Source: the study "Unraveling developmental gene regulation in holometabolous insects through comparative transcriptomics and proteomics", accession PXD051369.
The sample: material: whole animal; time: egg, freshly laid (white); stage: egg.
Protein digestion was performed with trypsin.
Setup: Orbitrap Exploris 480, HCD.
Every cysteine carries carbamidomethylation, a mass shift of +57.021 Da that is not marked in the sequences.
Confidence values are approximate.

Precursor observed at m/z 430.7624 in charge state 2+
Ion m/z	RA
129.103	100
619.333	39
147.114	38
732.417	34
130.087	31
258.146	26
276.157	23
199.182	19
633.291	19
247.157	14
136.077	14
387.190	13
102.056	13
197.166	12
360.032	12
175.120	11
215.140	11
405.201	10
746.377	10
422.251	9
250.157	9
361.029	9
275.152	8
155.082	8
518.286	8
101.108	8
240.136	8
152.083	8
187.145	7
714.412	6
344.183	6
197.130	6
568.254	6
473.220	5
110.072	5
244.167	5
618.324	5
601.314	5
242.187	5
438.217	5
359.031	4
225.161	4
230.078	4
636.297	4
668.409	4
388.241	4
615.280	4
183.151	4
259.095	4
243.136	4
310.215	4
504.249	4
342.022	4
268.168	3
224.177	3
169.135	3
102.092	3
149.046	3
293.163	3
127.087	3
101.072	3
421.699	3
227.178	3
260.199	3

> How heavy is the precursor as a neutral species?
Using (m/z − 1.00728) × 2, the mass is 859.510 Da.

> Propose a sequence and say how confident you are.
KLTLEEK (firm, 99%)

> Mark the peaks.
101.11: a1
102.06: imm E
129.10: y1-H2O
130.09: y1-NH3
147.11: y1
224.18: b2-H2O
225.16: b2-NH3
242.19: b2
258.15: y2-H2O
276.16: y2
344.18: internal TLE
387.19: y3-H2O
405.20: y3
422.25: parent-NH3 2+
518.29: y4
619.33: y5
714.41: b6
732.42: y6

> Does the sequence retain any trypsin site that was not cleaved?
No cut occurred after K1, so the count is 1.

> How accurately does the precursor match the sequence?
The theoretical m/z is 430.7580, which gives an error of +10.2 ppm.

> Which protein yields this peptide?
Cytochrome c oxidase subunit 4 (780848, Q1HQ98), residues 82 to 88.